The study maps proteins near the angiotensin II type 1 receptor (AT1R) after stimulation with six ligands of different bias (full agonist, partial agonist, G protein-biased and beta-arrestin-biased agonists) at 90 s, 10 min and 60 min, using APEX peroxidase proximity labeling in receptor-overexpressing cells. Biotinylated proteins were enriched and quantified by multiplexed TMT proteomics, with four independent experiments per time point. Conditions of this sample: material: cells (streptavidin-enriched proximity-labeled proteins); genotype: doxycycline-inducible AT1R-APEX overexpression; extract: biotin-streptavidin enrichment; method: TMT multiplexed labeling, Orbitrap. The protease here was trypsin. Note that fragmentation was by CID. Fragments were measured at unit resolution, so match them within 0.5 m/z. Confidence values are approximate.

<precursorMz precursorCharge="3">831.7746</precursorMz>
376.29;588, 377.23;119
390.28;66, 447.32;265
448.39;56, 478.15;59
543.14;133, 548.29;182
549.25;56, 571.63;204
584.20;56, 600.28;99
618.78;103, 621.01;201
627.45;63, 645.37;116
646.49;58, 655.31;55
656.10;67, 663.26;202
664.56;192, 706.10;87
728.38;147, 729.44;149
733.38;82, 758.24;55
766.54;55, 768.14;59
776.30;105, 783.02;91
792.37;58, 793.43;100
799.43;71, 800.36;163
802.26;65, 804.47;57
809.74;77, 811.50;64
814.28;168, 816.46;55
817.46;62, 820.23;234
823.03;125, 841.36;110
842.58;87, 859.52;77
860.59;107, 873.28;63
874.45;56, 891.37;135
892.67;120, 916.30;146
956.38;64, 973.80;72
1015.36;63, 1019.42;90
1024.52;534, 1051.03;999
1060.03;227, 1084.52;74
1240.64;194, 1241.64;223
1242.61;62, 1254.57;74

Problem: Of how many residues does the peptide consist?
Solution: 18 amino acid residues.

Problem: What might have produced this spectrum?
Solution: [TMT6plex]-C[Carbamidomethyl]PIQLNEGVSFQDLDTAK[TMT6plex] (prob. 99%)

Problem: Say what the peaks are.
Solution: 376.29 (y1); 447.32 (y2); 548.29 (y3); 663.26 (y4); 776.30 (y5); 891.37 (y6); 1019.42 (y7); 627.45 (y9²⁺); 390.28 (b1); 600.28 (b3); 728.38 (b4); 841.36 (b5); 1084.52 (b7); 1240.64 (b9); 621.01 (b9²⁺); 664.56 (b10²⁺); 859.52 (b13²⁺); 916.30 (b14²⁺); 645.37 (y4-H2O); 655.31 (b10-H2O²⁺); 377.23 (y1 M+1); 448.39 (y2 M+1); 549.25 (y3 M+1); 646.49 (y4-H2O M+1)

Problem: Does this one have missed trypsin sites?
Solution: No missed sites.

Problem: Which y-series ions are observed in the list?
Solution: y1, y2, y3, y4, y5, y6, y7 and y9.

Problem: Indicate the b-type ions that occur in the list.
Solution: b1, b3, b4, b5, b7, b9, b10, b13 and b14.

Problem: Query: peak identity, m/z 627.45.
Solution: The identity of the m/z 627.45 peak is y9²⁺: the last 9 residues (SFQDLDTAK), charge 2+.